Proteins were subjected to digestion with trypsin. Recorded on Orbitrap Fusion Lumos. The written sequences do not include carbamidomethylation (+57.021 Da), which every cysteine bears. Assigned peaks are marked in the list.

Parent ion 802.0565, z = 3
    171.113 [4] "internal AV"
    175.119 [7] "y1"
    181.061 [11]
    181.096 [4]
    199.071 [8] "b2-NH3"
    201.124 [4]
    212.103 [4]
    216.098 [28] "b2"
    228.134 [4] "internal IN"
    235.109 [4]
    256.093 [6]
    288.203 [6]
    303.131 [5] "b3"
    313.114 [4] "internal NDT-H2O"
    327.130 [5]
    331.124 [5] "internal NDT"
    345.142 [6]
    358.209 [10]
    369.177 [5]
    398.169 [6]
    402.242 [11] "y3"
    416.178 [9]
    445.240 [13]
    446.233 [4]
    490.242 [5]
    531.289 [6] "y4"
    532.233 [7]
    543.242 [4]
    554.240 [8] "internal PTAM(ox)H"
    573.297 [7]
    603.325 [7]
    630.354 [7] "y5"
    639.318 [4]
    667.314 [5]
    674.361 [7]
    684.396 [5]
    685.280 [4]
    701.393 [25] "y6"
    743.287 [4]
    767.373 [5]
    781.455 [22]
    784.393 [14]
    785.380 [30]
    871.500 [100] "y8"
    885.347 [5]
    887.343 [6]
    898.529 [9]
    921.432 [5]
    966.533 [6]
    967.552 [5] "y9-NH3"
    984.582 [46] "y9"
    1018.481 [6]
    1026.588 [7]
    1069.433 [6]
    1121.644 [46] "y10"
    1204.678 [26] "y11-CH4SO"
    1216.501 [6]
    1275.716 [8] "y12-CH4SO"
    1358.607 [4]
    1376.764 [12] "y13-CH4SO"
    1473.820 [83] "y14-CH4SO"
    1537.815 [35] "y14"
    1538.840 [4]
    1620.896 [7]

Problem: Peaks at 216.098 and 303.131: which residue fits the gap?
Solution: Here the gap is 87.033, a match for serine (S) with its residue mass of 87.032.

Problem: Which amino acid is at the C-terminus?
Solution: Arginine, symbol R.

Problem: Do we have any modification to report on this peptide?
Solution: Yes, modified as follows: oxidation on M12.

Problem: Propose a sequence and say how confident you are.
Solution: SQSSNDTFPTAM(ox)HIAVAVEINR
Match probability: 99%

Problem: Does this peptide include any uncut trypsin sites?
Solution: None present.

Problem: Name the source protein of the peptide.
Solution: fumarate hydratase (g.31433, A0A1B6FTT5, Cuerna arida), residues 179 to 200 (other genes whose proteins hold it: 2).

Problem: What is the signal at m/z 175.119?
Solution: The signal at m/z 175.119 corresponds to y1, namely the last residue (R), charge 1+.

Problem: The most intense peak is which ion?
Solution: m/z 871.500 is labelled y8, which refers to the last 8 residues (AVAVEINR), charge 1+.